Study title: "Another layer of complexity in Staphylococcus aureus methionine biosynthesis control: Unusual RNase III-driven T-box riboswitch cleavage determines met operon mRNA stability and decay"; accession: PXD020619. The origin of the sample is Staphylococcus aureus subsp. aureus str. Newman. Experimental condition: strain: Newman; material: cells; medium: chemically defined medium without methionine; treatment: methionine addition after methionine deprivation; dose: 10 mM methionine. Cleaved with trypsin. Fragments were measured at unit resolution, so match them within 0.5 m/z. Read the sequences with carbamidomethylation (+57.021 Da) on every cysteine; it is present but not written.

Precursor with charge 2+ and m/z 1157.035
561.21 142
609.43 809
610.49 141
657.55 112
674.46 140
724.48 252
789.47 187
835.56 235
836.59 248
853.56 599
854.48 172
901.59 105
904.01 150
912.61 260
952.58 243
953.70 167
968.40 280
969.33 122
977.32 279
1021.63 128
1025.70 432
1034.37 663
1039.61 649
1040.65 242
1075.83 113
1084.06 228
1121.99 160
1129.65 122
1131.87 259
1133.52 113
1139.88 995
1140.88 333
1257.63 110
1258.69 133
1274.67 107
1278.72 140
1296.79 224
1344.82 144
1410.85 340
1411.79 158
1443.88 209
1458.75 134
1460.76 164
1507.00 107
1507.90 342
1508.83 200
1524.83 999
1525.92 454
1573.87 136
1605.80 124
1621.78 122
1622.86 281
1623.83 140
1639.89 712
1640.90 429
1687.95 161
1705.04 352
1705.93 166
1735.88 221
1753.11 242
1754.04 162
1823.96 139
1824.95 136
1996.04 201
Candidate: FVNEALDNNEQSVEDYKNGK (prob. 99%)
Modified residues: none; Elemental formula: C98H149N27O38; Backbone bonds with an ion: 13 of 19; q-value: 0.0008; From protein: Aspartyl/glutamyl-tRNA(Asn/Gln) amidotransferase subunit B (gatB, A6QIC7); Protein's organism: Staphylococcus aureus; Observed mass: 2312.055 Da; Residues the ladder does not order: F1-V2, A5-L6, E10-Q11, Y16-K17, N18-K20
Matched peaks: 609.43 y_5; 610.49 y_5 M+1; 657.55 b_6-NH3; 674.46 b_6; 724.48 y_6; 789.47 b_7; 835.56 y_7-H2O; 836.59 y_7-NH3; 853.56 y_7; 854.48 y_7 M+1; 912.61 y_16 2+; 952.58 y_8; 953.70 y_8 M+1; 977.32 y_17 2+; 1021.63 y_9-H2O; 1034.37 y_18 2+; 1039.61 y_9; 1040.65 y_9 M+1; 1129.65 b_10-NH3; 1257.63 b_11-NH3; 1274.67 b_11; 1278.72 y_11-H2O; 1296.79 y_11; 1410.85 y_12; 1411.79 y_12 M+1; 1460.76 b_13; 1524.83 y_13; 1525.92 y_13 M+1; 1622.86 y_14-NH3; 1623.83 y_14-NH3 M+1; 1639.89 y_14; 1640.90 y_14 M+1; 1705.04 b_15; 1705.93 b_15 M+1; 1735.88 y_15-NH3; 1823.96 y_16; 1824.95 y_16 M+1; 1996.04 b_17